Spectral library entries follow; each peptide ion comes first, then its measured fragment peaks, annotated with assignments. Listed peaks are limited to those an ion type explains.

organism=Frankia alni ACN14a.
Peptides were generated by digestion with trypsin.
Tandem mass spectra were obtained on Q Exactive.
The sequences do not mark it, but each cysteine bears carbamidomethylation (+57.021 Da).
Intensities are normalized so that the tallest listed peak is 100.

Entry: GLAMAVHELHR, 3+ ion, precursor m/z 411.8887
86.10,35.40 <imm(L/I)>
102.06,3.31 <imm(E)>
104.05,6.20 <imm(M)>
110.07,15.08 <imm(H)>
143.12,100.00 <a2>
158.09,2.38 <y1-NH3>
171.11,25.37 <b2>
175.09,15.78 <int(AM-CO)>
175.12,23.01 <y1>
203.08,21.78 <int(AM)>
242.15,3.73 <b3>
267.11,3.78 <int(HE)>
274.12,16.10 <int(AMA)>
312.18,4.33 <y2>
346.19,37.01 <y5++>
395.72,13.89 <y6++>
425.26,9.77 <y3>
431.24,24.72 <y7++>
496.76,12.40 <y8++>
532.28,20.39 <y9++>
554.30,19.85 <y4>
691.36,29.88 <y5>
790.43,9.01 <y6>
861.47,14.71 <y7>
Posterior probability: 0.99

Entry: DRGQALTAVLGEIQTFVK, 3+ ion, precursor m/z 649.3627
143.12,4.20 <int(AV-CO)>
147.11,11.89 <y1>
157.13,5.79 <int(AL-CO)>
171.11,7.71 <int(AV)>
173.09,4.37 <int(TA)>
185.13,4.08 <int(AL)>
185.16,6.23 <int(VL-CO)>
187.07,6.16 <int(GE)>
197.13,4.53 <y3++>
213.16,5.44 <int(VL)>
242.15,7.87 <int(IQ)>
246.18,7.97 <y2>
249.12,4.65 <int(TF)>
300.16,10.73 <int(LGE)>
362.69,18.57 <b7-H2O++>
371.70,12.55 <b7++>
393.25,10.86 <y3>
398.21,36.25 <b8-H2O++>
407.21,13.27 <b8++>
456.75,7.05 <b9++>
494.30,18.46 <y4>
528.25,14.76 <b5>
604.34,4.55 <y5-H2O>
605.33,7.08 <y5-NH3>
622.36,14.94 <y5>
641.34,15.01 <b6>
724.37,24.01 <b7-H2O>
735.44,20.65 <y6>
742.39,18.54 <b7>
785.43,15.60 <a8>
795.41,4.28 <b8-H2O>
813.42,90.28 <b8>
864.49,13.59 <y7>
884.49,25.78 <a9>
903.49,5.01 <y8-H2O>
912.49,71.39 <b9>
921.51,100.00 <y8>
1025.58,5.59 <b10>
1034.59,39.89 <y9>
1082.60,3.85 <b11>
1133.66,6.70 <y10>
1211.64,11.11 <b12>
Posterior probability: 0.99